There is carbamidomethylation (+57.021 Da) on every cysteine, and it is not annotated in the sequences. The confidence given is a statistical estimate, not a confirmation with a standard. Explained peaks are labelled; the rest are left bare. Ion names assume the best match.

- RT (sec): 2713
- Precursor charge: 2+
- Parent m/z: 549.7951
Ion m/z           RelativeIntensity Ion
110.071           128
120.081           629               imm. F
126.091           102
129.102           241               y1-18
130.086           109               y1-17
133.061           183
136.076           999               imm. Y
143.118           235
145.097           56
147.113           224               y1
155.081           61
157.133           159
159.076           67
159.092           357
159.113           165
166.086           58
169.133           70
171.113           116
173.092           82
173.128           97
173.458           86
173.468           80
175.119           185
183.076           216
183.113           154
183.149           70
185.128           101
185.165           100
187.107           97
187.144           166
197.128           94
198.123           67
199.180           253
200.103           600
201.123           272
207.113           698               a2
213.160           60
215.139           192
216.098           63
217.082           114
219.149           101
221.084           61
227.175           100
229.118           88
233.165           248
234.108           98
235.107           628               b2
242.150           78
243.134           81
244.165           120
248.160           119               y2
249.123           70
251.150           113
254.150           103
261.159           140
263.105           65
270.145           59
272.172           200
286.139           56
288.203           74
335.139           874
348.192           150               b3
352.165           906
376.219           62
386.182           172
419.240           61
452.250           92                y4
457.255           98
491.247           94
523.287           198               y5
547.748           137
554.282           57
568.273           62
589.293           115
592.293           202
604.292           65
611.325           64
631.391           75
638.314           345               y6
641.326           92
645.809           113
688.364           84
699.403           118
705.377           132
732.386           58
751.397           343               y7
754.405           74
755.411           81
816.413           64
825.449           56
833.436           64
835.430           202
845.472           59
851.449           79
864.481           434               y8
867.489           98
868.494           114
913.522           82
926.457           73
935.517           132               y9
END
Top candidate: YALIDAGFTK
Est. probability: 99%
Alternative assignments: none
Modifications: none; Formula: C52H79N11O15; Theoretical neutral mass: 1097.5757 Da; Precursor mass error: -0.1 ppm; Share of listed intensity explained: 32%; Cleavages seen: 8 of 9; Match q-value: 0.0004; Measured neutral mass: 1097.576 Da; Residues the ladder does not order: G7-F8

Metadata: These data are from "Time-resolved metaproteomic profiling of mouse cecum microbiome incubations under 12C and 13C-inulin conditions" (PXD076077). Digestion: trypsin. Instrument and fragmentation method: Orbitrap Fusion, HCD.